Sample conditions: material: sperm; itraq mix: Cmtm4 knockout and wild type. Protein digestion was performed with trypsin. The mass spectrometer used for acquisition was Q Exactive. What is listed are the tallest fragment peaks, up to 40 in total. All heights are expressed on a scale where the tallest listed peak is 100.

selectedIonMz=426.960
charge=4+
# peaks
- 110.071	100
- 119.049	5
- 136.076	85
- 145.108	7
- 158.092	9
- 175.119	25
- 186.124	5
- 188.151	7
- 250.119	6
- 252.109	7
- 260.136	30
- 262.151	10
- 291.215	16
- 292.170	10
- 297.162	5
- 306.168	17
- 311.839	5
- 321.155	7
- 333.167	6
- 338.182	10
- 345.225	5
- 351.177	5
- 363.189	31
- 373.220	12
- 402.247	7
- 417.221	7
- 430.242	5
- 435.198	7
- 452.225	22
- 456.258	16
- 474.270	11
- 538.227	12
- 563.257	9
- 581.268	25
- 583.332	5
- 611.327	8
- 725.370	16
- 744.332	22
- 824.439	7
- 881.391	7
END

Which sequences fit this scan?
(+144.10)-DITHNVHYENYR
P(correct): 0.99

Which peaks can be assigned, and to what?
110.07 imm(H)
136.08 imm(Y)
145.11 tag ion
158.09 y1-NH3
175.12 y1
252.11 internal-HN
260.14 b1
297.16 b4-H2O++
306.17 b4++
321.16 y2-NH3
338.18 y2
345.23 a2
351.18 internal-HNV
363.19 b5++
373.22 b2
435.20 y3-NH3
452.23 y3
456.26 b3-H2O
474.27 b3
563.26 y4-H2O
581.27 y4
583.33 a4
611.33 b4
725.37 b5
744.33 y5
824.44 b6
881.39 y6

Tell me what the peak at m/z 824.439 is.
m/z 824.439 corresponds to b6, i.e. the first 6 residues (DITHNV), charge 1+.

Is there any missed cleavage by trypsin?
None.

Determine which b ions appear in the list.
b1, b2, b3, b4, b5 and b6.